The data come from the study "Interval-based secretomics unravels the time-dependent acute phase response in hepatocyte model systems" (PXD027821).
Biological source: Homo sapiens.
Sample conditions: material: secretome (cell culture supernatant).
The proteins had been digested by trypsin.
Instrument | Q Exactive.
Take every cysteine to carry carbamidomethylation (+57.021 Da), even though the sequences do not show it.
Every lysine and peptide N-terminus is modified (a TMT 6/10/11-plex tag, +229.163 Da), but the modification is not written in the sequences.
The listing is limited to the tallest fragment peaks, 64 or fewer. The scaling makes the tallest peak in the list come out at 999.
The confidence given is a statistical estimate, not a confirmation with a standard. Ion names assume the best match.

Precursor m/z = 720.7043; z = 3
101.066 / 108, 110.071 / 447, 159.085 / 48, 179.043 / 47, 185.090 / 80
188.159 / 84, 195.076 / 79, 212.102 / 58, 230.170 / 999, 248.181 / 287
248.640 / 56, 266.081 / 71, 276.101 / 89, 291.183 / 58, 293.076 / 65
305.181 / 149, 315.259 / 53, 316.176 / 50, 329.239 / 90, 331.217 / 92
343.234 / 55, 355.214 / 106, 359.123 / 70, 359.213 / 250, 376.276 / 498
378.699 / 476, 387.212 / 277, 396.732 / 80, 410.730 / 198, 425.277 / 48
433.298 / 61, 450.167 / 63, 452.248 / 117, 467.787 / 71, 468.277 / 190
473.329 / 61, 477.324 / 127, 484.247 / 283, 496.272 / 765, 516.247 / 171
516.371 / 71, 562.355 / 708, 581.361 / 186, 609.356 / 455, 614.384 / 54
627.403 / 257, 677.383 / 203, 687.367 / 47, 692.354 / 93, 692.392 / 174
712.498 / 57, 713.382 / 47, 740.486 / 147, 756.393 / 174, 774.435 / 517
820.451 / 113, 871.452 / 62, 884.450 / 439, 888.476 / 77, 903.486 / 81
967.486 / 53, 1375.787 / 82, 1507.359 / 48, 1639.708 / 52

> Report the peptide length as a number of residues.
Residues: 13.

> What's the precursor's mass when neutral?
In daltons, 2159.091, from (m/z − 1.00728) × 3.

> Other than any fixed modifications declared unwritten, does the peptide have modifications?
Yes, it is modified: oxidation on M4 and oxidation on M6.

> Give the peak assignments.
230.17 is intact tag, 496.27 is b2, 562.36 is y2, 774.44 is y4, 376.28 is y1, 378.70 is b4^2, 609.36 is b3, 110.07 is H immonium, 884.45 is b5, 359.21 is b1, 677.38 is y3, 468.28 is a2, 581.36 is a3, 756.39 is b4, 692.39 is b4-64, 516.25 is b6^2, 305.18 is b3^2, 820.45 is b5-64, 331.22 is a1, 276.10 is internal M(ox)Q, 888.48 is y5, 871.45 is y5-17, 212.10 is internal NP, 248.64 is b2^2, 967.49 is b6-64

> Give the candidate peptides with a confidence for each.
EHIM(ox)QM(ox)LQNPDWK
ID confidence: 99%

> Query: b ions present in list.
b1, b2, b3, b4, b5 and b6.